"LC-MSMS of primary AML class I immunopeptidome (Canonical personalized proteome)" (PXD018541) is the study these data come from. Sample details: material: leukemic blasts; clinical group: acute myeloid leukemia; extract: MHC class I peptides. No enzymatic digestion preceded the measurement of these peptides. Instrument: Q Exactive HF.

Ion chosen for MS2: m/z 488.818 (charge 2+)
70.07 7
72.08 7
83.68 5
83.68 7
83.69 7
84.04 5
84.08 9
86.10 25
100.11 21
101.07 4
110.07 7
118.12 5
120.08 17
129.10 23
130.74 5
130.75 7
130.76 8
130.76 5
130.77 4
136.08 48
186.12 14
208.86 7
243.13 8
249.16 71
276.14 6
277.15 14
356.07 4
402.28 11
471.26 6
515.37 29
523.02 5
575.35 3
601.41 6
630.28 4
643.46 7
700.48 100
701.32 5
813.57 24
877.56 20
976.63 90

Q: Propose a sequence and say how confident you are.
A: {"YLGKIKRV": "99%"}

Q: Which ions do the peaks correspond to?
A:
| m/z | ion |
|---|---|
| 402.28 | y3 |
| 515.37 | y4 |
| 643.46 | y5 |
| 700.48 | y6 |
| 813.57 | y7 |
| 277.15 | b2 |
| 575.35 | b5 |
| 249.16 | a2 |
| 976.63 | p |
| 186.12 | internal GK |
| 72.08 | imm(V) |
| 84.08 | imm(K-NH3) |
| 86.10 | imm(L/I) |
| 136.08 | imm(Y) |